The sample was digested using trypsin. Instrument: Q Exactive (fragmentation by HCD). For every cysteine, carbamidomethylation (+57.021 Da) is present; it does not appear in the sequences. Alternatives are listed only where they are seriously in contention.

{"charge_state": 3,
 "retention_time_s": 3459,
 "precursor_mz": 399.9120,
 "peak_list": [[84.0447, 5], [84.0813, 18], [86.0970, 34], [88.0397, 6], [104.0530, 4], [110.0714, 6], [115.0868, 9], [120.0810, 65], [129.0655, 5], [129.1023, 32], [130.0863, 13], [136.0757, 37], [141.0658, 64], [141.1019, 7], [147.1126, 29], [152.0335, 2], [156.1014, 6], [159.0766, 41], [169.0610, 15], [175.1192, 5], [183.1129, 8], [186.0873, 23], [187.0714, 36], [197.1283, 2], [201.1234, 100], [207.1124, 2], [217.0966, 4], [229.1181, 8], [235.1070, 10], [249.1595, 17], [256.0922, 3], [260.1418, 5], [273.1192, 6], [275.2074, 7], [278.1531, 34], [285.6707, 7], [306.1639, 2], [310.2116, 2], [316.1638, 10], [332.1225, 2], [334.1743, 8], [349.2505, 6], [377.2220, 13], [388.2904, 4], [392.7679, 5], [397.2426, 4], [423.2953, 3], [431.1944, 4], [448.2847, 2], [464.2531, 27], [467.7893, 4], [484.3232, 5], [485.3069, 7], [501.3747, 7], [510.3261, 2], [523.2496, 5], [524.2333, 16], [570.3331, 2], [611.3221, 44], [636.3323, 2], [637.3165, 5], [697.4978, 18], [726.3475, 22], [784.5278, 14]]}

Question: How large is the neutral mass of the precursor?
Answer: Computed: 1196.714 Da. Method: (m/z − 1.00728) × 3.

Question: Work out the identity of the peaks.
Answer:
y1 +K: 147.1126
y2 +K: 275.2074
y3 +L: 388.2904
y4 +L: 501.3747
y6 +PV: 697.4978
y6 2+: 349.2505
y7 +S: 784.5278
y7 2+: 392.7679
y9 2+ +GQ: 485.3069
b2 +DI: 229.1181
y1-H2O: 129.1023
y1-NH3: 130.0863
y8-NH3 2+: 448.2847
a1: 88.0397
a2: 201.1234
int. GQS: 273.1192
int. PVL: 310.2116
int. SPVL: 397.2426
int. PVLL: 423.2953
imm Q-NH3: 84.0447
imm K-NH3: 84.0813
imm L/I: 86.0970

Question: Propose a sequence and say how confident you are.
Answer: DIGQSPVLLKK
Probability correct: 0.99
Looks chimeric with: ADFSVMK/2 at m/z 399.20, with b2 187.0714, y2 278.1531, y3 377.2220, y4 464.2531, y5 611.3221, y6 726.3475